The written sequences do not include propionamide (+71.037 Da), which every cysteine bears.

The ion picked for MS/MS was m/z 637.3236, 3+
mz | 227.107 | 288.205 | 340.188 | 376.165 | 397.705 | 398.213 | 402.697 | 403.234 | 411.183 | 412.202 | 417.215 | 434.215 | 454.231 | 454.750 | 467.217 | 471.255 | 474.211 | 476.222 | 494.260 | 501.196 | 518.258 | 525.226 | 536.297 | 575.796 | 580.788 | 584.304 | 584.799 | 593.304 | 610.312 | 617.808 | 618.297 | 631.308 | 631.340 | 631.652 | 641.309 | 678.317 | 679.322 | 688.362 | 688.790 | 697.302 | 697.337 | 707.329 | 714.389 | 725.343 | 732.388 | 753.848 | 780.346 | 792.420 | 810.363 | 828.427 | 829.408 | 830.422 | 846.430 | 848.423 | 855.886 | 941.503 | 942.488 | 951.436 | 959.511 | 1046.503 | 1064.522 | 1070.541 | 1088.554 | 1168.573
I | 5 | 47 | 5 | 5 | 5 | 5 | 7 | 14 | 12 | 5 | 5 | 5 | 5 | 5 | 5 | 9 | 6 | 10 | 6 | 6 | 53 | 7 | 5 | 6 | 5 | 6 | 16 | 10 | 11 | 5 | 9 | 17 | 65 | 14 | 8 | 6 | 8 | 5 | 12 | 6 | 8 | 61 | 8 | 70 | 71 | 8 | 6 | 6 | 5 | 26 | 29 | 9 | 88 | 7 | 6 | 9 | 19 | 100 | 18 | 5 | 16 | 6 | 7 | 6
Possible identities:
1) CVHGGLSPEINTLDDIR	99%
Calculated mass: 1908.9364 Da
Error: +6.6 ppm
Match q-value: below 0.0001
Peptide ends: one end was not made by the enzyme
Residues the ladder does not order: C1-H3, L6-S7, I16-R17
Annotated peaks: 288.205 y2, 340.188 PEI internal, 402.697 b8-H2O++, 403.234 y3, 411.183 b3, 454.231 PEIN internal, 467.217 b9-H2O++, 471.255 y8-H2O++, 476.222 b9++, 518.258 y4, 525.226 b5, 580.788 b11-H2O++, 584.304 y10-H2O++, 584.799 y10-NH3++, 593.304 y10++, 631.308 precursor-H2O+++, 631.340 y5, 631.652 precursor-NH3+++, 707.329 b7-H2O, 714.389 y6-H2O, 725.343 b7, 732.388 y6, 828.427 y7-H2O, 829.408 y7-NH3, 846.430 y7, 941.503 y8-H2O, 942.488 y8-NH3, 951.436 b9, 959.511 y8, 1046.503 b10-H2O, 1064.522 b10, 1070.541 y9-H2O, 1088.554 y9, 1168.573 y10-NH3

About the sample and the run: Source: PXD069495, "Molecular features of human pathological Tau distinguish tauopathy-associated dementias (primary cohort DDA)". The biological material was derived from Homo sapiens. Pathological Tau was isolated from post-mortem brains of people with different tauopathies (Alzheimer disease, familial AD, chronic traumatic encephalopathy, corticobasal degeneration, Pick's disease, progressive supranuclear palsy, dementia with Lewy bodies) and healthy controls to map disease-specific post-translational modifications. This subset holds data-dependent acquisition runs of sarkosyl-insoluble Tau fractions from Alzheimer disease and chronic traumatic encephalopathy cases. Sample details: material: cerebral cortex; clinical group: chronic traumatic encephalopathy; extract: sarkosyl-insoluble fraction. The protease here was trypsin. Data acquired on timsTOF Pro.